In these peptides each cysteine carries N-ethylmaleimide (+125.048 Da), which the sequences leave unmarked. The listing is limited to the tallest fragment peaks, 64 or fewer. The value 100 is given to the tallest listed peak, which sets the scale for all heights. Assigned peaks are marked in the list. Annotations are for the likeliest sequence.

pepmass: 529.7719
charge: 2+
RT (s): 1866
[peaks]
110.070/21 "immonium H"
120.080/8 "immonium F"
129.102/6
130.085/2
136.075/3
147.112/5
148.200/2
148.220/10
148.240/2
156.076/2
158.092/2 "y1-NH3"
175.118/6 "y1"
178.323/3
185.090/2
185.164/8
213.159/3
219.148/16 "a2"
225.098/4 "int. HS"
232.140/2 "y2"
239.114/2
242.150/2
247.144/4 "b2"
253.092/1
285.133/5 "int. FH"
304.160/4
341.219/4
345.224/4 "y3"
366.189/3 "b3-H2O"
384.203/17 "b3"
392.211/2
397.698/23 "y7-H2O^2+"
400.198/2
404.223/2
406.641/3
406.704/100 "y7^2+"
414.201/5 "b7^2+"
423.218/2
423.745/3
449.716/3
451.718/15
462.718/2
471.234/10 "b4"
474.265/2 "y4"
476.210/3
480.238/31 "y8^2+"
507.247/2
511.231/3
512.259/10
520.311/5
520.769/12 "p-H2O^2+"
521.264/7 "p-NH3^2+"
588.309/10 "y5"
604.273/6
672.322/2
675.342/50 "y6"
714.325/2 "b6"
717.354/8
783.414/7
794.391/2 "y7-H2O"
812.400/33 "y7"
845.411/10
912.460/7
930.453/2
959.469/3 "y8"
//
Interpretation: VFHSNELGR [secure]
Monoisotopic mass: 1057.5305 Da
Intensity explained: 70%
Cleavages seen: 8 of 8
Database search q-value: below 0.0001
Order taken from the database: none

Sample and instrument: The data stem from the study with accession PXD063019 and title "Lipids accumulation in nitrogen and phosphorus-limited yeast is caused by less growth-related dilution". The study's record names Yarrowia lipolytica and Rhodotorula toruloides. Conditions of this sample: strain: IFO0880; material: cells; method: label-free data-dependent acquisition, Orbitrap Fusion Lumos. Protease used: trypsin. MS2 fragmentation method: HCD.